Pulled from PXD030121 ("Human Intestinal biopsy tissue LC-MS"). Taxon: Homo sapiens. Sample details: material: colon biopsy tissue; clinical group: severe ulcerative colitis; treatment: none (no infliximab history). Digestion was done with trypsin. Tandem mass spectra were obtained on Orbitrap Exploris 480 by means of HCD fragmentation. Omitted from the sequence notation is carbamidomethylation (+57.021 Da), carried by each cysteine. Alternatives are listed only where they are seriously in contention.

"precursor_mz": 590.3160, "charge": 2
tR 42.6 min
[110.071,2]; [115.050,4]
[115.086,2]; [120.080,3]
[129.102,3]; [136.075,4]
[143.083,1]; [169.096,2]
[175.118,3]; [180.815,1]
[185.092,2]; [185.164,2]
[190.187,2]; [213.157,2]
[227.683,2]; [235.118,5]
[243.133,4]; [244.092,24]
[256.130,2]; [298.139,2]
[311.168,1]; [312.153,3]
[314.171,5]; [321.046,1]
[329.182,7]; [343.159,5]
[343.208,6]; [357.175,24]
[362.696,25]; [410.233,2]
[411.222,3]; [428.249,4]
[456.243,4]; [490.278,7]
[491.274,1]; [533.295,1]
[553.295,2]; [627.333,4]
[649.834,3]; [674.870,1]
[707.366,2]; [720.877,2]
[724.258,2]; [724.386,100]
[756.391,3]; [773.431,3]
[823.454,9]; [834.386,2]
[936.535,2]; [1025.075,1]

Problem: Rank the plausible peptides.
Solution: GGELVPHFPAR [very strong, 99%]

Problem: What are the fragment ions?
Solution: 175.12 is y1, 343.21 is y3, 490.28 is y4, 627.33 is y5, 314.17 is y5 2+, 724.39 is y6, 362.70 is y6 2+, 823.45 is y7, 936.54 is y8, 533.30 is y9 2+, 115.05 is b2, 244.09 is b3, 357.18 is b4, 456.24 is b5, 553.30 is b6, 707.37 is y6-NH3, 329.18 is a4, 428.25 is a5, 169.10 is internal PA, 185.16 is internal LV-CO, 213.16 is internal LV, 235.12 is internal PH, 243.13 is internal EL, 110.07 is imm H, 120.08 is imm F

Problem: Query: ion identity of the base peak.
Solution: The peak at m/z 724.386 comes from y6, that is, the last 6 residues (PHFPAR), charge 1+.

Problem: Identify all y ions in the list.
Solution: y1, y3, y4, y5, y6, y7, y8 and y9.

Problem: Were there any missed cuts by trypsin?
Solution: None.